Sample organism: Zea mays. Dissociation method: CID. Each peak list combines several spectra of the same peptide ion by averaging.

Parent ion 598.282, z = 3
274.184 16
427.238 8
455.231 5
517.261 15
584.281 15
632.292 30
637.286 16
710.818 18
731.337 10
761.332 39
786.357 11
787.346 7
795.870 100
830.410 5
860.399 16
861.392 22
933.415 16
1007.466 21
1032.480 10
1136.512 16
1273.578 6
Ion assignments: 274.184 y2; 517.261 y4; 632.292 y5; 761.332 y6; 860.399 y7; 1007.466 y8; 1136.512 y9; 637.286 y10²⁺; 710.818 y11²⁺; 795.870 y13²⁺; 861.392 y14²⁺; 786.357 b7; 933.415 b8; 1032.480 b9; 455.231 int GLFH
Possible identities:
- AMGLFHEFVEDQDVR (confidence 99%)
PTMs: none